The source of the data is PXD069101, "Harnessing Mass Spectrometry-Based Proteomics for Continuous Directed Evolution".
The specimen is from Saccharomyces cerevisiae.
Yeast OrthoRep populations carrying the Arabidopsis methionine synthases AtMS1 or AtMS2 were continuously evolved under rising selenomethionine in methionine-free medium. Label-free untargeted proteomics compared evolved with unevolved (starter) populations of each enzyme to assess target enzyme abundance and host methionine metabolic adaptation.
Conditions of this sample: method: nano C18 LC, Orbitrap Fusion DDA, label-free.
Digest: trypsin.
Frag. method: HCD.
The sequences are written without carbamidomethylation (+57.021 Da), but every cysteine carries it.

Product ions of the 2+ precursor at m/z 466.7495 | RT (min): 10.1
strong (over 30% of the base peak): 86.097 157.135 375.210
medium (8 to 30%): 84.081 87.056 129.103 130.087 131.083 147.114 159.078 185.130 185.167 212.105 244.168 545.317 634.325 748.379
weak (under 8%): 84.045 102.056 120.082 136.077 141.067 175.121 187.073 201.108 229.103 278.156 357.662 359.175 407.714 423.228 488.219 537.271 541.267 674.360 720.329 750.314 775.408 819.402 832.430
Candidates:
* LANPNFEK, 99%
Chemical formula: C42H65N11O13
Precursor mass error: +8.7 ppm
Backbone bonds with an ion: 6 of 7
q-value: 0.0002
From protein: 3-keto-steroid reductase ERG27 (ERG27, Q12452)
Position in protein: 284-291
Annotation:
ion	m/z
Imm-E-18	84.045
Imm-K-17	84.081
Imm-L/I	86.097
Imm-N	87.056
Imm-E	102.056
Imm-F	120.082
y1-18	129.103
y1-17	130.087
y1	147.114
a2	157.135
b2	185.130
internal NP	212.105
internal PNF	359.175
y3	423.228
internal PNFE	488.219
y4	537.271
y5	634.325
y7	819.402
Likely also present: TGTEGIPMK (2+), giving b2 159.078, y2 278.156, y3 375.210, y5 545.317, y6 674.360, y7 775.408, y8 832.430